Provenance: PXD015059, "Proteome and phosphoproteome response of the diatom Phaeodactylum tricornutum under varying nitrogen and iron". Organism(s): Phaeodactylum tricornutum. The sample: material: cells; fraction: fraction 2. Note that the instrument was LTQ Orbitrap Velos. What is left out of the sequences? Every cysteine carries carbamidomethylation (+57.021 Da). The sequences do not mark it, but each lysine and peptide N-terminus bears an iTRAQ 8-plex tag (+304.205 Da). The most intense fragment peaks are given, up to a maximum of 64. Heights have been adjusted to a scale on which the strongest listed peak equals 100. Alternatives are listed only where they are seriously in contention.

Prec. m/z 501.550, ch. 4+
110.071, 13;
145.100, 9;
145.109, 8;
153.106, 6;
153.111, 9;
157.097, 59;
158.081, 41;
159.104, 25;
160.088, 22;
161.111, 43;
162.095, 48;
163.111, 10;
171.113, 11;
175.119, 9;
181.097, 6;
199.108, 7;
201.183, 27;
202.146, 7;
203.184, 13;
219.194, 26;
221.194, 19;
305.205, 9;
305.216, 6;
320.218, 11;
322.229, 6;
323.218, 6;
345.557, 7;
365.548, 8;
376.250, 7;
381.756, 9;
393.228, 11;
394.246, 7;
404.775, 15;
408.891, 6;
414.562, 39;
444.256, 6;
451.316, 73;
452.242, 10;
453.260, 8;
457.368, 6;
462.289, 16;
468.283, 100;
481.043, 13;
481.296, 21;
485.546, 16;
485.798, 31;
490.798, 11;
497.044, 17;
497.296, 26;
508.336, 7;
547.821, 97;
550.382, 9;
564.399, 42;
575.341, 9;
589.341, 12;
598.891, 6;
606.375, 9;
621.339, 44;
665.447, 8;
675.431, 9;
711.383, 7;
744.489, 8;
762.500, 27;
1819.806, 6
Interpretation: AKDGNM[Oxidation]PTLK
Probability: 99%
PTMs: oxidation on M6
Molecular formula: C66[13C]21H151N22[15N]3O25S
Calculated monoisotopic mass: 2002.1649 Da
Matched intensity: 38%
Measured neutral mass: 2002.171 Da
Order taken from the database: none
Peak labels: {"451.316": "y(1)", "564.399": "y(2)", "665.447": "y(3)", "762.500": "y(4)", "381.756": "y(4)++", "376.250": "b(1)", "404.775": "b(2)++", "462.289": "b(3)++", "490.798": "b(4)++", "547.821": "b(5)++", "621.339": "b(6)++", "744.489": "y(4)-H2O", "711.383": "b(8)-H2O++", "485.546": "prec-CH4SO++++", "497.044": "prec-H2O++++", "305.216": "tag ion", "485.798": "prec-CH4SO++++ M+1", "497.296": "prec-H2O++++ M+1"}